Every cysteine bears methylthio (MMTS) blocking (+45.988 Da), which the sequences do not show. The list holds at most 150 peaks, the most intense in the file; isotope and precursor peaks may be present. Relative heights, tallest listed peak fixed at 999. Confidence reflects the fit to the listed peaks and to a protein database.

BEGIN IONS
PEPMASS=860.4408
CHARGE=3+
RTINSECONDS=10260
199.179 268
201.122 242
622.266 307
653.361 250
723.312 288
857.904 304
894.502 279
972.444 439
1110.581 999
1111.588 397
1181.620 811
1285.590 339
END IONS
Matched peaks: 653.361 [y5]; 894.502 [y7 +IQ]; 1110.581 [y9 +SE]; 1181.620 [y10 +A]; 972.444 [b8]; 1285.590 [b11 +LEA]; 1111.588 [y9 M+1]
Candidate peptides:
- KPM(+15.99)NEIENLEALASEIQYVMLK | 0.90
Formula: C113H187N27O37S2
Calculated monoisotopic mass: 2578.3023 Da
Precursor mass error: -0.7 ppm
Explained intensity: 71%
Backbone bonds with an ion: 6 of 21
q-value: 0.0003
Protein: Vacuolar transporter chaperone complex subunit 4 (VTC4, P47075)
Taxon: Saccharomyces cerevisiae
Measured neutral mass: 2578.301 Da
Order not shown by the fragments: K1-N8, L9-A11, S14-E15, I16-Q17, Y18-K22

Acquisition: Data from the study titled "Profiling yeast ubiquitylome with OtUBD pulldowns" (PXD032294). The sample derives from Saccharomyces cerevisiae. Experimental condition: material: whole cell lysate, affinity pulldown eluate; medium: YPD; time: mid-exponential phase. Enzymatic digestion was performed using trypsin. The data come from Q Exactive.